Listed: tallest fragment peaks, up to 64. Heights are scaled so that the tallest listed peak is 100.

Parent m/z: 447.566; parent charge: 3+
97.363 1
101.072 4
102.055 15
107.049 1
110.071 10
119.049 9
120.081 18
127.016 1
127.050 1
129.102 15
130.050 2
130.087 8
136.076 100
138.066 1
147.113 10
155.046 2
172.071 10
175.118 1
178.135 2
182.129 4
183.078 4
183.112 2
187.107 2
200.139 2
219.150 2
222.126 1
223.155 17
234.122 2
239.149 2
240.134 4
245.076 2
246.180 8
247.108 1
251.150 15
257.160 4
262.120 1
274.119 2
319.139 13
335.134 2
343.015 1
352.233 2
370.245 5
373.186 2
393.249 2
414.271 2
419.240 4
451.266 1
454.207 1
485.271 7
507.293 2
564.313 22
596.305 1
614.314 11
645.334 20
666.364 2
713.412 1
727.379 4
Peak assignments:
147.113  y1+ +K
246.180  y2+ +V
393.249  y3+ +F
507.293  y4+ +N
564.313  y5+ +G
727.379  y6+ +Y
257.160  b2+ +KQ
370.245  b3+ +I
485.271  b4+ +D
614.314  b5+ +E
129.102  y1-H2O+
130.087  y1-NH3+
239.149  b2-H2O+
240.134  b2-NH3+
120.081  b2-H2O++
352.233  b3-H2O+
596.305  b5-H2O+
172.071  GN internal
234.122  NF-CO internal
245.076  DE internal
262.120  NF internal
319.139  GNF internal
335.134  YGN internal
101.072  immonium Q
102.055  immonium E
136.076  immonium Y
Assignment: KQIDEYGNFVK [99%]
Modified residues: none
Bond coverage: 9 of 10
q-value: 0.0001
Organism: Escherichia coli
Measured neutral mass: 1339.676 Da
Residues whose order the peaks leave open: K1-Q2

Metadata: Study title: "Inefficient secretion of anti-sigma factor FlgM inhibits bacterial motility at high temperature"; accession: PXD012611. Sample: Escherichia coli. The study compares the proteome and transcriptome of Escherichia coli grown at 37°C and at febrile 42°C to explain why motility drops at high temperature. Proteomes were measured by data-independent acquisition, with a project-specific spectral library built from a pooled peptide sample split into high-pH fractions. The sample: run type: fraction series; material: cells; pool: peptides of all growth temperatures (37°C and 42°C); extract: high pH reversed-phase peptide fraction. Cleaved with trypsin. These spectra were measured on Q Exactive.